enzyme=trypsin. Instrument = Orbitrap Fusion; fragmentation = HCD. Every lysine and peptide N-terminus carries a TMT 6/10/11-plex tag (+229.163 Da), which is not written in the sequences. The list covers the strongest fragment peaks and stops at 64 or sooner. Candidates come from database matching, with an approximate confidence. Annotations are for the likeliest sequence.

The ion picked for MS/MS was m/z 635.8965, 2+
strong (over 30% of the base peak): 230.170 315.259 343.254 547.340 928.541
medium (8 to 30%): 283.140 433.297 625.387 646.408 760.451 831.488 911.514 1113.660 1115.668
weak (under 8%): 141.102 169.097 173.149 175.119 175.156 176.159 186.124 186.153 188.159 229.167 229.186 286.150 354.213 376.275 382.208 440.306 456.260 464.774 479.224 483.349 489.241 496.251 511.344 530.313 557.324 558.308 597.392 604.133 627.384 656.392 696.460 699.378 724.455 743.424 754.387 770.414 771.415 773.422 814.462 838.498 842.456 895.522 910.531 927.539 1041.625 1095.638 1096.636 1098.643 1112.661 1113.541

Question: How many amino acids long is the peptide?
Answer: A total of 8 residues.

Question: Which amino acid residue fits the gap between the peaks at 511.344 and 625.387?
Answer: The spacing of 114.043 matches asparagine (N), whose residue mass is 114.043.

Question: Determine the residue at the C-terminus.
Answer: Lysine, symbol K.

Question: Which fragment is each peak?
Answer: 376.275 = y1; 433.297 = y2; 547.340 = y3; 646.408 = y4; 760.451 = y5; 831.488 = y6; 928.541 = y7; 464.774 = y7(2+); 343.254 = b1; 440.306 = b2; 511.344 = b3; 625.387 = b4; 724.455 = b5; 838.498 = b6; 895.522 = b7; 530.313 = y3-NH3; 743.424 = y5-NH3; 814.462 = y6-NH3; 911.514 = y7-NH3; 456.260 = y7-NH3(2+); 315.259 = a1; 483.349 = a3; 597.392 = a4; 696.460 = a5; 627.384 = parent-NH3(2+); 141.102 = int PA-CO; 169.097 = int PA; 283.140 = int PAN; 382.208 = int PANV; 496.251 = int PANVN; 230.170 = cleaved tag

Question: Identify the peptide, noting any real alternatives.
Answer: {"LPANVNGK": "99%"}